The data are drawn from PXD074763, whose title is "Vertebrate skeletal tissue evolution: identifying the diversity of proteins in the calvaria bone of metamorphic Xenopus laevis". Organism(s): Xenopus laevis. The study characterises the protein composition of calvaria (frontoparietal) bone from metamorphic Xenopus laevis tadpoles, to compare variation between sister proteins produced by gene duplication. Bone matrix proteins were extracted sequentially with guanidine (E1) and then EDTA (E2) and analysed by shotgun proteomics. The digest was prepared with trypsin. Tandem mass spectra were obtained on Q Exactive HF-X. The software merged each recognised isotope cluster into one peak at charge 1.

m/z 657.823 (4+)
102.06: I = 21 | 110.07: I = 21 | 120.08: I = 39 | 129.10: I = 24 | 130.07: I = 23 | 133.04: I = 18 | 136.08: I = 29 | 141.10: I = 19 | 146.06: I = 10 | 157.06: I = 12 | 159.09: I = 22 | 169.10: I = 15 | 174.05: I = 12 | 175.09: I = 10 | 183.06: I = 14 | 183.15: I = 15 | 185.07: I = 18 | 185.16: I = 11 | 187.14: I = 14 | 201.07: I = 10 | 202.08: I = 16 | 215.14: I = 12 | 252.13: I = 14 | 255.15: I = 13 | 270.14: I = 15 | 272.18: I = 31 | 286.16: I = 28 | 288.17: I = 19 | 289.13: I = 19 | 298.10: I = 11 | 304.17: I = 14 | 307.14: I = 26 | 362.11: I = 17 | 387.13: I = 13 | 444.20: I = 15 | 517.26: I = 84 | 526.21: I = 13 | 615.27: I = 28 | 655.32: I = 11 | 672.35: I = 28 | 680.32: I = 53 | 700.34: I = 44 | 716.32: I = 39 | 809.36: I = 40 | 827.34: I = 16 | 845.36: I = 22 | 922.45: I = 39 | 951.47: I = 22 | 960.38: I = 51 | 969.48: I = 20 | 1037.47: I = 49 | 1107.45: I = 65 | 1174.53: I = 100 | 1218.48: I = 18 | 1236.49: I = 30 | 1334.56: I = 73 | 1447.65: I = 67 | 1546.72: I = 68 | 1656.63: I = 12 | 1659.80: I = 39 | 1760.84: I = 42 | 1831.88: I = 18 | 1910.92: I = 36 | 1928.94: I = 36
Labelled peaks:
y4	517.26
y5	680.32
y6	809.36
y7	922.45
y8	1037.47
y9	1174.53
y10	1334.56
y11	1447.65
y12	1546.72
y13	1659.80
y14	1760.84
y15	1831.88
y16	1928.94
b2	202.08
b3	362.11
b6	700.34
b9	969.48
y2-NH3	289.13
y16-H2O	1910.92
b9-H2O	951.47
a6	672.35
internal-PA-CO	141.10
internal-PA	169.10
internal-TL-CO	187.14
internal-TL	215.14
internal-PAT-H2O	252.13
internal-PAT	270.14
internal-C[+57.0215]H	298.10
internal-LC[+57.0215]HD	526.21
Imm-E	102.06
Imm-H	110.07
Imm-C(cam)	133.04
Imm-Y	136.08
Matches:
* SNC[+57.0215]KPIPATLVLC[+57.0215]HDIEYPNMR (firm)
Modifications: carbamidomethylation on C3 and carbamidomethylation on C13; Matched intensity: 62%; Backbone bonds with an ion: 15 of 21; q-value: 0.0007; Precursor neutral mass: 2627.263 Da; Order not shown by the fragments: S1-N2, K4-I6, P19-R22